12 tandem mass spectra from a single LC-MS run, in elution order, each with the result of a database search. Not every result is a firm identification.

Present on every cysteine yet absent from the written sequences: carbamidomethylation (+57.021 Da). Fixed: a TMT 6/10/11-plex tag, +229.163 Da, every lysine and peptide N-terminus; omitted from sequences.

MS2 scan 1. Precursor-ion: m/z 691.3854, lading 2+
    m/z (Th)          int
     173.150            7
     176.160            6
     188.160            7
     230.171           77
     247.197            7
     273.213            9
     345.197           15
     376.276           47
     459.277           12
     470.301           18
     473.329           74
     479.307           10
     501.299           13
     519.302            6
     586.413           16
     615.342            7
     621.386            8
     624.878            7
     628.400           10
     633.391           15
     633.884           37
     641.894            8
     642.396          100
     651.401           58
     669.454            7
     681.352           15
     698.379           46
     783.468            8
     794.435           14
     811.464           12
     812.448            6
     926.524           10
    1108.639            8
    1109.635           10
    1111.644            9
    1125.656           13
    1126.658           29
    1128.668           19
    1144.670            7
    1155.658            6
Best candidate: DRNT[Phospho]LPK
Match confidence: 99%
PTMs: phosphorylation on T4
Chemical formula: C51[13C]8H103N14[15N]2O19P
Mass error: +2.2 ppm
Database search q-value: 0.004
Neutral mass: 1380.756 Da
Assignments: 376.276 y1, 473.329 y2, 586.413 y3, 345.197 b1, 501.299 b2, 615.342 b3, 669.454 y4-H3PO4, 470.301 y6-H3PO4++, 698.379 b4-H3PO4, 811.464 b5-H3PO4, 642.396 p-H3PO4++, 230.171 cleaved tag

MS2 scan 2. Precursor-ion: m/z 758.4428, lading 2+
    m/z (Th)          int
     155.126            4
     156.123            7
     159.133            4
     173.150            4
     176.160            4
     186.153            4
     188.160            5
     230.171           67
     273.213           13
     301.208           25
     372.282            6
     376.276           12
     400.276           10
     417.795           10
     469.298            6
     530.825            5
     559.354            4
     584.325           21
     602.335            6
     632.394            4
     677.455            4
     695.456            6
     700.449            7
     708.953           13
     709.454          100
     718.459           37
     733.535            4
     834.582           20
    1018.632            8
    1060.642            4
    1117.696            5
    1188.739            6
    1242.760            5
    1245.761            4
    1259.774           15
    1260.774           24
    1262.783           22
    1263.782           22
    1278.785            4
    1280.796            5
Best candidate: AVS[Phospho]DTKK
Match confidence: 99%
PTMs: phosphorylation on S3
Chemical formula: C55[13C]12H118N12[15N]3O21P
Mass error: +2.1 ppm
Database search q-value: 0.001
Neutral mass: 1514.871 Da
Assignments: 376.276 y1, 733.535 y2, 834.582 y3, 301.208 b1, 400.276 b2, 1018.632 y5-H3PO4, 1117.696 y6-H3PO4, 559.354 y6-H3PO4++, 469.298 b3-H3PO4, 584.325 b4-H3PO4, 273.213 a1, 372.282 a2, 709.454 p-H3PO4++, 230.171 cleaved tag

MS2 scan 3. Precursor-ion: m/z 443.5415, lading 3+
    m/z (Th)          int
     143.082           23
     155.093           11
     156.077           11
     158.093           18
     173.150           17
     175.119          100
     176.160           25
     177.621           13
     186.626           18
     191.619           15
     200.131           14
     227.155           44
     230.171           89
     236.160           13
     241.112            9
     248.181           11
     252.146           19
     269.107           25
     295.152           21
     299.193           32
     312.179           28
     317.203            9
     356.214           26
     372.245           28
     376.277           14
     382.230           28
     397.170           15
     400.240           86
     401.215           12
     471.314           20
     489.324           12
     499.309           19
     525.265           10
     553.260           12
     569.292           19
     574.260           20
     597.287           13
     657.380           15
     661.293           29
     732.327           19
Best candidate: ST[Phospho]VASMMHR
Match confidence: 60%
Alternative assignments: S[Phospho]TVASMMHR [40%]
Neutral mass: 1327.603 Da
Assignments (top candidate): 175.119 y1, 312.179 y2, 574.260 y4, 661.293 y5, 732.327 y6, 317.203 b1, 597.287 b3, 158.093 y1-NH3, 295.152 y2-NH3, 400.240 b2-H3PO4, 499.309 b3-H3PO4, 657.380 b5-H3PO4, 569.292 a3, 241.112 internal MH-CO, 269.107 internal MH, 230.171 cleaved tag

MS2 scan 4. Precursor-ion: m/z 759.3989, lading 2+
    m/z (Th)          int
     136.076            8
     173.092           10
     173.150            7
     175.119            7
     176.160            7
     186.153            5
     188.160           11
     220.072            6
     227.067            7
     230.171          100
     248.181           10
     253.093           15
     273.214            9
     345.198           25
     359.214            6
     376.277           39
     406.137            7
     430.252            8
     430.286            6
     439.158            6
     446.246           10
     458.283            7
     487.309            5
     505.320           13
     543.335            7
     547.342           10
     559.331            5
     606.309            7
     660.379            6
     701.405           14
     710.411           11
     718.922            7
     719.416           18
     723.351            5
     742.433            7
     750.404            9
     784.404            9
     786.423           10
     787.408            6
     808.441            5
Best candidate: DLTTS[Phospho]SVEK
Match confidence: 60%
Alternative assignments: DLTTSS[Phospho]VEK [30%]
Neutral mass: 1516.783 Da
Assignments (top candidate): 376.277 y1, 505.320 y2, 345.198 b1, 458.283 b2, 559.331 b3, 660.379 b4, 487.309 y2-H2O, 430.286 a2, 710.411 p-H3PO4++, 230.171 cleaved tag

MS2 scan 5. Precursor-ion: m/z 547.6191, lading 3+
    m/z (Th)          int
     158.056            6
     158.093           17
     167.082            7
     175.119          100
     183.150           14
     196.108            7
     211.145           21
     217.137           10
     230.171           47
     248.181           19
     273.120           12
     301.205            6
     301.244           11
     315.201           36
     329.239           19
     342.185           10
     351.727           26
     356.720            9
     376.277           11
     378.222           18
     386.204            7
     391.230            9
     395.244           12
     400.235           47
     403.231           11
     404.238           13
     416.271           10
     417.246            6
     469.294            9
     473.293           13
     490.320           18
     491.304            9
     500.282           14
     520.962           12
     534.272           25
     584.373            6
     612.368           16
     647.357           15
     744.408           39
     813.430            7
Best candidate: VSGRTS[Phospho]PLMLDR
Match confidence: 80%
Alternative assignments: VSGRT[Phospho]SPLMLDR [20%]
Neutral mass: 1639.835 Da
Assignments (top candidate): 175.119 y1, 403.231 y3, 534.272 y4, 647.357 y5, 744.408 y6, 329.239 b1, 416.271 b2, 473.293 b3, 315.201 b4++, 158.093 y1-NH3, 273.120 y2-NH3, 386.204 y3-NH3, 813.430 y7-H3PO4, 612.368 b4-NH3, 356.720 b5-H2O++, 400.235 b6-H3PO4++, 301.244 a1, 183.150 internal PL-CO, 211.145 internal PL, 342.185 internal PLM, 230.171 cleaved tag

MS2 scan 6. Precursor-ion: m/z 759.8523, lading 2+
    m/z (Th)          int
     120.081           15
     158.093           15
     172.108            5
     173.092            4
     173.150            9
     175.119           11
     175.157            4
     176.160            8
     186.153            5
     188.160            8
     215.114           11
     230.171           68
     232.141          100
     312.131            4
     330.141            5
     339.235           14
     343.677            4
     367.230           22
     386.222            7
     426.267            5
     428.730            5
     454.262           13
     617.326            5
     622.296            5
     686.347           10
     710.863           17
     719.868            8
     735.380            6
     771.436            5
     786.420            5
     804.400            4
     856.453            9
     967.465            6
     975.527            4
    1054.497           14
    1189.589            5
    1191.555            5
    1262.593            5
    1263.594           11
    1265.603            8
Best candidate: HSYS[Phospho]LGFADGR
Match confidence: 99%
PTMs: phosphorylation on S4
Chemical formula: C61[13C]4H97N17[15N]O22P
Mass error: +2.2 ppm
Neutral mass: 1517.690 Da
Assignments: 175.119 y1, 232.141 y2, 622.296 y6, 735.380 y7, 367.230 b1, 454.262 b2, 617.326 b3, 158.093 y1-NH3, 215.114 y2-NH3, 330.141 y3-NH3, 804.400 y8-H3PO4, 967.465 y9-H3PO4, 1054.497 y10-H3PO4, 686.347 b4-H3PO4, 856.453 b6-H3PO4, 428.730 b6-H3PO4++, 1189.589 b9-H3PO4, 339.235 a1, 426.267 a2, 710.863 p-H3PO4++, 120.081 immonium F, 230.171 cleaved tag

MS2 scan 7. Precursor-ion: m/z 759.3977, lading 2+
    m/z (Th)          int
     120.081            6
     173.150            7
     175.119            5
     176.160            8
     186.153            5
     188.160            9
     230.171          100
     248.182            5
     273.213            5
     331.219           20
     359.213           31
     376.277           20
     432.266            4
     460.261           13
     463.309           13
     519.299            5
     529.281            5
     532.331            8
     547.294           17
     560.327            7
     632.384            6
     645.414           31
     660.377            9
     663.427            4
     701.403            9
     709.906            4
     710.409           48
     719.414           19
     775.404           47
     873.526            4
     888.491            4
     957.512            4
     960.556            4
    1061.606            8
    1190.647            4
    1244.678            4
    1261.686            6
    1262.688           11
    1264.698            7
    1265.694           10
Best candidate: ETSLDIS[Phospho]SK
Match confidence: 98%
PTMs: phosphorylation on S7
Chemical formula: C56[13C]8H111N12[15N]2O25P
Mass error: +1.1 ppm
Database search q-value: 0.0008
Neutral mass: 1516.781 Da
Assignments: 376.277 y1, 463.309 y2, 359.213 b1, 460.261 b2, 547.294 b3, 660.377 b4, 775.404 b5, 888.491 b6, 532.331 y3-H3PO4, 645.414 y4-H3PO4, 873.526 y6-H3PO4, 960.556 y7-H3PO4, 1061.606 y8-H3PO4, 529.281 b3-H2O, 957.512 b7-H3PO4, 331.219 a1, 432.266 a2, 519.299 a3, 632.384 a4, 710.409 p-H3PO4++, 230.171 cleaved tag

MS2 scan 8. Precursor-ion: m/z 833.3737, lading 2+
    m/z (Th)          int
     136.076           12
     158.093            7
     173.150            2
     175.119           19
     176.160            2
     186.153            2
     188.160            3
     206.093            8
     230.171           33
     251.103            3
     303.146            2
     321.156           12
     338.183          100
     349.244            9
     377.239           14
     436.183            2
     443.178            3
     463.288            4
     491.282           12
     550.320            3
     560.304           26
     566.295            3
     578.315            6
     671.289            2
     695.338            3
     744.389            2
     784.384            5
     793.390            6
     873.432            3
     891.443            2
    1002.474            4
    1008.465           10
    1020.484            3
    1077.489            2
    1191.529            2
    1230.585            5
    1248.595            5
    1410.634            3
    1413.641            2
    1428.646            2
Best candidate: FNS[Phospho]PSEELDYR
Match confidence: 95%
Alternative assignments: FNSPS[Phospho]EELDYR [5%]
PTMs: phosphorylation on S3
Chemical formula: C67[13C]4H106N16[15N]O27P
Mass error: +2.5 ppm
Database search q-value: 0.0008
Neutral mass: 1664.733 Da
Assignments (top candidate): 175.119 y1, 338.183 y2, 566.295 y4, 695.338 y5, 1008.465 y8, 377.239 b1, 491.282 b2, 158.093 y1-NH3, 321.156 y2-NH3, 436.183 y3-NH3, 1077.489 y9-H3PO4, 1191.529 y10-H3PO4, 560.304 b3-H3PO4, 744.389 b5-H3PO4, 873.432 b6-H3PO4, 1002.474 b7-H3PO4, 1230.585 b9-H3PO4, 349.244 a1, 463.288 a2, 784.384 p-H3PO4++, 443.178 internal PSEE, 671.289 internal PSEELD, 136.076 immonium Y, 230.171 cleaved tag

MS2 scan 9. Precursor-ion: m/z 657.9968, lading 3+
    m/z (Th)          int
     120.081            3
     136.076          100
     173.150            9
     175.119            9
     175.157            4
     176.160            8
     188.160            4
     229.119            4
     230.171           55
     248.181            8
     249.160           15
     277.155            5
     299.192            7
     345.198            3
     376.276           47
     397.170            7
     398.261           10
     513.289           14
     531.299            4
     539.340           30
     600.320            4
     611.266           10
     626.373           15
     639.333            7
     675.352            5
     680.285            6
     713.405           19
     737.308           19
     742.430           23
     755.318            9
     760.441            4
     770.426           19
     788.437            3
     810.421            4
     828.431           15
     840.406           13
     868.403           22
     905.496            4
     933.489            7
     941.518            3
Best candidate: S[Phospho]VDSGIYLDSSYK
Match confidence: 99%
PTMs: phosphorylation on S1
Chemical formula: C79[13C]8H137N16[15N]2O31P
Mass error: +2.1 ppm
Neutral mass: 1970.969 Da
Assignments: 376.276 y1, 539.340 y2, 626.373 y3, 713.405 y4, 828.431 y5, 941.518 y6, 397.170 b1, 611.266 b3, 755.318 b5, 868.403 b6, 810.421 y5-H2O, 398.261 b2-H3PO4, 513.289 b3-H3PO4, 600.320 b4-H3PO4, 680.285 b4-H2O, 737.308 b5-H2O, 770.426 b6-H3PO4, 933.489 b7-H3PO4, 840.406 a6, 229.119 internal LD, 249.160 internal IY-CO, 277.155 internal IY, 136.076 immonium Y, 230.171 cleaved tag

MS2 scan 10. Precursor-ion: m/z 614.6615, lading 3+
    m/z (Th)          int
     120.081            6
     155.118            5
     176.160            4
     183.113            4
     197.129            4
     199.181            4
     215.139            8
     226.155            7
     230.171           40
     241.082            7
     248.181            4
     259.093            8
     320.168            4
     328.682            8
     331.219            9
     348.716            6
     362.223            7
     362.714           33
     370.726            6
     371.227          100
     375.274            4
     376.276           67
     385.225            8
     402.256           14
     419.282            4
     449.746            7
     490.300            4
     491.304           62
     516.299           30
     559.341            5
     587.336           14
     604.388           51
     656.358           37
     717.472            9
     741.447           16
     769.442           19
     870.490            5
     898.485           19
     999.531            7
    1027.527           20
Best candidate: TANAS[Phospho]LEEIIDK
Match confidence: 99%
PTMs: phosphorylation on S5
Chemical formula: C71[13C]8H135N16[15N]2O29P
Mass error: +2.0 ppm
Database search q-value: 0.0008
Neutral mass: 1840.963 Da
Assignments: 376.276 y1, 491.304 y2, 604.388 y3, 717.472 y4, 331.219 b1, 402.256 b2, 516.299 b3, 587.336 b4, 656.358 b5-H3PO4, 769.442 b6-H3PO4, 898.485 b7-H3PO4, 1027.527 b8-H3PO4, 559.341 a4, 241.082 internal EE-H2O, 259.093 internal EE, 230.171 cleaved tag

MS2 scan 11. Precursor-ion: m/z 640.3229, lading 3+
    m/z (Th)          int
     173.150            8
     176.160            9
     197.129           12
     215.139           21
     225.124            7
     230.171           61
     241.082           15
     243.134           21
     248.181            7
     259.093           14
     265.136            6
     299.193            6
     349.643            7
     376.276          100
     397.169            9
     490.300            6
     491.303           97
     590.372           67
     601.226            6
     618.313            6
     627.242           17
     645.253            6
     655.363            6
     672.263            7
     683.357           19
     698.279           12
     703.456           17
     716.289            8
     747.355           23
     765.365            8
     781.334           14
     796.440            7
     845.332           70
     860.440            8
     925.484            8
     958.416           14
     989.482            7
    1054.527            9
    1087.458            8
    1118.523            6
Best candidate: S[Phospho]M[Oxidation]TAELEELVDK
Match confidence: 99%
PTMs: phosphorylation on S1 and oxidation on M2
Chemical formula: C73[13C]8H138N15[15N]2O31PS
Mass error: +2.9 ppm
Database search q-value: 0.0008
Neutral mass: 1917.947 Da
Assignments: 376.276 y1, 491.303 y2, 590.372 y3, 703.456 y4, 397.169 b1, 645.253 b3, 716.289 b4, 845.332 b5, 958.416 b6, 1087.458 b7, 627.242 b3-H2O, 618.313 b4-H3PO4, 698.279 b4-H2O, 747.355 b5-H3PO4, 781.334 b5-CH4SO, 860.440 b6-H3PO4, 989.482 b7-H3PO4, 1118.523 b8-H3PO4, 215.139 internal EL-CO, 225.124 internal EL-H2O, 241.082 internal EE-H2O, 243.134 internal EL, 259.093 internal EE, 230.171 cleaved tag

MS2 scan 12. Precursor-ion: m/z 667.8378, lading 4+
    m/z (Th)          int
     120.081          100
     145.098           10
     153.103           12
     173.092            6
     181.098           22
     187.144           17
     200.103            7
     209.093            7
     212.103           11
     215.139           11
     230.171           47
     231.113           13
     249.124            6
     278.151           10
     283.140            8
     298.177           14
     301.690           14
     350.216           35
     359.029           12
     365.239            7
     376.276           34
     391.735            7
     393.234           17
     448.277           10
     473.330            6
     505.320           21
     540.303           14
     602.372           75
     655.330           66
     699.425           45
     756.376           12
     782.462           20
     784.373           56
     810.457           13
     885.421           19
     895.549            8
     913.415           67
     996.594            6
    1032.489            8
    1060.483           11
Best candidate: YFDEEFTAQTITIT[Phospho]PPEK
Match confidence: 99%
PTMs: phosphorylation on T14
Chemical formula: C114[13C]8H185N22[15N]2O40P
Mass error: +3.5 ppm
Neutral mass: 2667.322 Da
Assignments: 376.276 y1, 505.320 y2, 602.372 y3, 301.690 y3++, 699.425 y4, 350.216 y4++, 393.234 b1, 540.303 b2, 655.330 b3, 784.373 b4, 913.415 b5, 1060.483 b6, 782.462 y5-H3PO4, 391.735 y5-H3PO4++, 895.549 y6-H3PO4, 448.277 y6-H3PO4++, 996.594 y7-H3PO4, 365.239 a1, 756.376 a4, 885.421 a5, 1032.489 a6, 145.098 internal TA-CO, 173.092 internal TA, 187.144 internal TI-CO, 200.103 internal AQ, 215.139 internal TI, 231.113 internal FT-H2O, 249.124 internal FT, 120.081 immonium F, 230.171 cleaved tag

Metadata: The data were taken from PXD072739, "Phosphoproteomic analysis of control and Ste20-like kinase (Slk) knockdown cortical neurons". Sample origin: Mus musculus. The study asks which phosphorylation sites in mouse cortical neurons depend on the kinase SLK. Cultured neurons were transduced with control or shRNA against Slk lentivirus (5 replicates each), TMT10plex-labelled, combined, phospho-enriched and fractionated, so each run holds all conditions mixed. Sample conditions: material: cultured cortical neurons; time: 14-15 days in vitro; medium: Basal Medium Eagle with B-27, FBS, glucose, L-glutamine; extract: phosphopeptide enrichment; mixed conditions: control vector (channels 126-128C) and Slk knockdown shRNA (channels 129N-131). The protease here was trypsin. Acquisition: HCD on Q Exactive.